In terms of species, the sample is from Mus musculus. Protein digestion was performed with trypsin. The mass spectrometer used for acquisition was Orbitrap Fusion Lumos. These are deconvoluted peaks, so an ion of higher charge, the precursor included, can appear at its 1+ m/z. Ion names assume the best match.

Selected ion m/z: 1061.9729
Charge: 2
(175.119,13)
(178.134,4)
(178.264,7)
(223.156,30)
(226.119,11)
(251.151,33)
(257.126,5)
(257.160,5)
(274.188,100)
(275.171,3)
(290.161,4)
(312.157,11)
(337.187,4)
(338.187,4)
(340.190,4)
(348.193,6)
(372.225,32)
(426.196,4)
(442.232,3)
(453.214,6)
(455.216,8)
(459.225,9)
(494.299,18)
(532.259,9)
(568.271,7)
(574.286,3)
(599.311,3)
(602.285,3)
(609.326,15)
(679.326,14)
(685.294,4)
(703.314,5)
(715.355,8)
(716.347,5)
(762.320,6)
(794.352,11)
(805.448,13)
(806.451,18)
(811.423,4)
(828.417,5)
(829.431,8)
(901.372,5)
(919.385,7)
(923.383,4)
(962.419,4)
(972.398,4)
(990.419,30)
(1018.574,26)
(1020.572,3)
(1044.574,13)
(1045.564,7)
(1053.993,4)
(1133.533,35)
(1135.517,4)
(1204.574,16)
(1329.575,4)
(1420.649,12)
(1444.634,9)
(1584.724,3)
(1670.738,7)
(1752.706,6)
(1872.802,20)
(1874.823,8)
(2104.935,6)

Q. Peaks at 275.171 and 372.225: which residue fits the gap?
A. With a residue mass of 97.053, proline (P) matches the gap of 97.054.

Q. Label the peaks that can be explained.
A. 223.16 a2, 226.12 PQ internal, 251.15 b2, 257.16 y2-H2O, 275.17 y2, 338.19 b3, 340.19 PLE internal, 372.23 y3, 453.21 b4, 455.22 PLED internal, 532.26 y4, 602.29 PLEDF internal, 679.33 y5, 685.29 b6-H2O, 703.31 b6, 762.32 PLEDFC[Carbamidomethyl] internal, 794.35 y6, 901.37 b8-H2O, 919.39 b8, 923.38 y7, 962.42 a9, 972.40 b9-H2O, 990.42 b9, 1133.53 y9, 1204.57 y10, 1329.58 b12, 1420.65 y12, 1444.63 b13, 1670.74 y14, 1872.80 y16

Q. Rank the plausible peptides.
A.
  HLSDSYSEAPLEDFC[Carbamidomethyl]PQK: 99%

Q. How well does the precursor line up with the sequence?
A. Calculation gives m/z 1061.9729, hence an error of 0.0 ppm.

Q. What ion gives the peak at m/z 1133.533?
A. Peak at m/z 1133.533, assigned y9: the last 9 residues (PLEDFCPQK), charge 1+.

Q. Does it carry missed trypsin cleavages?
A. No missed sites.